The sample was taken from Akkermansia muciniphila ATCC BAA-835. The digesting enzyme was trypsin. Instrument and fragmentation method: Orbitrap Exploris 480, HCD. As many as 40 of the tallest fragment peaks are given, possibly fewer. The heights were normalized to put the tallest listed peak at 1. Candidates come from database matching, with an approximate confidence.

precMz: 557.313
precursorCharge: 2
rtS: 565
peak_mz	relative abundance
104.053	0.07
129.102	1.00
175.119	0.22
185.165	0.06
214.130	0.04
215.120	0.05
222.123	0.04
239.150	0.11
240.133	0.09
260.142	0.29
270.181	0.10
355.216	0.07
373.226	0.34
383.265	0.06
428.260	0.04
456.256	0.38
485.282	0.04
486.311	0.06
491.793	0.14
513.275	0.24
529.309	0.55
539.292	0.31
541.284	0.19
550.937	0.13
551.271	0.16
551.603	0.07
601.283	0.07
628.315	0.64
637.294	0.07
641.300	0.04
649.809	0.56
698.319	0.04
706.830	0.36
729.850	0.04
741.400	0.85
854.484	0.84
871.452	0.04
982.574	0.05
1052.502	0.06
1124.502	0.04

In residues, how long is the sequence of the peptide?
10 residues long.

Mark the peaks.
175.119 [y1 +R]; 541.284 [y5]; 628.315 [y6 +S]; 741.400 [y7 +I]; 854.484 [y8 +I]; 982.574 [y9 +K]; 491.793 [y9++]; 260.142 [b2 +MK]; 373.226 [b3 +I]; 486.311 [b4 +I]; 355.216 [b3-H2O]; 104.053 [immonium M]

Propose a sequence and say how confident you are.
MKIISGTAHR (confidence 0.99)